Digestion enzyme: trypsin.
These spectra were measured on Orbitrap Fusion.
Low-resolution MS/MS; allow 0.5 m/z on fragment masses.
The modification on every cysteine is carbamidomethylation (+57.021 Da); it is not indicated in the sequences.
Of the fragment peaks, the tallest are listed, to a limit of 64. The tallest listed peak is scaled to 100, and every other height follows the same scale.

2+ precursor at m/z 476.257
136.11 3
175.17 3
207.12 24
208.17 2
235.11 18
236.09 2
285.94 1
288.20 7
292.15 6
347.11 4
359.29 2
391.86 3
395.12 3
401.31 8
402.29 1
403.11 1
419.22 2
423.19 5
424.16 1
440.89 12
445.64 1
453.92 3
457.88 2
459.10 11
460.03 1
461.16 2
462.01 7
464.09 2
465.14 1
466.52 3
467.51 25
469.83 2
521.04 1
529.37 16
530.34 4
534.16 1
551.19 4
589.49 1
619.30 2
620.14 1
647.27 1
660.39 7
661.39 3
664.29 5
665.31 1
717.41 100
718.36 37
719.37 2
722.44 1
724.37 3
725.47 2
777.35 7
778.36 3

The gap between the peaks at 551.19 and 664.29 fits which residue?
The step is 113.10; leucine or isoleucine (L/I) has residue mass 113.08 and matches it.

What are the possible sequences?
AYGMQLLR
ID confidence: 0.99
Alternative assignments: none close

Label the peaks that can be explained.
175.17 y1
288.20 y2
401.31 y3
529.37 y4
660.39 y5
717.41 y6
359.29 y6++
440.89 y7++
235.11 b2
292.15 b3
423.19 b4
551.19 b5
664.29 b6
777.35 b7
207.12 a2
467.51 precursor-H2O++
136.11 imm Y
402.29 y3 13C
424.16 b4 13C
530.34 y4 13C
661.39 y5 13C
665.31 b6 13C
718.36 y6 13C
778.36 b7 13C

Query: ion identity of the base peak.
For m/z 717.41, the assignment is y6: the last 6 residues (GMQLLR), charge 1+.

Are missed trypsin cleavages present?
No.

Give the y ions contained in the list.
y1, y2, y3, y4, y5, y6 and y7.

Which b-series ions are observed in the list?
b2, b3, b4, b5, b6 and b7.